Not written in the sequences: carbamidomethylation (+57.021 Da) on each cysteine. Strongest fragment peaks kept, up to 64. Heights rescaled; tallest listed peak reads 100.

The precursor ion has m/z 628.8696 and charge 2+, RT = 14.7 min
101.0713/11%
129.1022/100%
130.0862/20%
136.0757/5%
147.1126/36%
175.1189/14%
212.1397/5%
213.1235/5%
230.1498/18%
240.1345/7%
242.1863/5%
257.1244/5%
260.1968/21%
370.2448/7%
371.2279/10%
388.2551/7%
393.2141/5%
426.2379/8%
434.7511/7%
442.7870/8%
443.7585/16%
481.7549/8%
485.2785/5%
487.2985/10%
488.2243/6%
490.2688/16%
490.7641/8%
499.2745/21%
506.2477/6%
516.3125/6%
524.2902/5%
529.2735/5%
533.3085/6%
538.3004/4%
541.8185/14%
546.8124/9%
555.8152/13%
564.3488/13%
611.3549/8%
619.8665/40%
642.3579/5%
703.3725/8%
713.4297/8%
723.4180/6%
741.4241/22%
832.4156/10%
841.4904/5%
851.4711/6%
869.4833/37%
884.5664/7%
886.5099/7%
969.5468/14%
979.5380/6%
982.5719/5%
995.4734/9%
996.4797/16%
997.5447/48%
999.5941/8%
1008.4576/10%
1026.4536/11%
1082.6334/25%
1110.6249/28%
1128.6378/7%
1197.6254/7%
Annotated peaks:
y1: 147.1126
y2: 260.1968
y3: 388.2551
y4: 516.3125
y7: 884.5664
y7++: 442.7870
y8: 999.5941
y9++: 564.3488
b4: 529.2735
b5: 642.3579
b6: 741.4241
b7: 869.4833
b8: 997.5447
b8++: 499.2745
b9: 1110.6249
b9++: 555.8152
y1-H2O: 129.1022
y1-NH3: 130.0862
y2-H2O: 242.1863
y3-H2O: 370.2448
y3-NH3: 371.2279
y8-NH3: 982.5719
b2-H2O: 240.1345
b6-H2O: 723.4180
b7-H2O: 851.4711
b7-H2O++: 426.2379
b8-H2O: 979.5380
b8-H2O++: 490.2688
b8-NH3++: 490.7641
b9-H2O++: 546.8124
a2: 230.1498
a6: 713.4297
a7: 841.4904
a8: 969.5468
a9: 1082.6334
precursor-H2O++: 619.8665
internal QQ: 257.1244
imm. Q: 101.0713
Plausible peptides:
- EKDRLVQQLK (prob. 0.99)
Elemental formula: C54H97N17O17
Theoretical neutral mass: 1255.7248 Da
Matched intensity: 74%
From protein: ELKS/Rab6-interacting/CAST family member 1 (ERC1, Q8IUD2)
Residues: 964-973
Protein's organism: Homo sapiens
Precursor neutral mass: 1255.725 Da

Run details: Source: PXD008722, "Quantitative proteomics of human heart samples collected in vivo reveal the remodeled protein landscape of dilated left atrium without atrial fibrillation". The sample is from Homo sapiens. Experimental condition: material: right atrium biopsy; clinical group: mitral valve regurgitation; fraction: 1. The proteins had been digested by trypsin. Note that the data were acquired on Q Exactive with HCD fragmentation.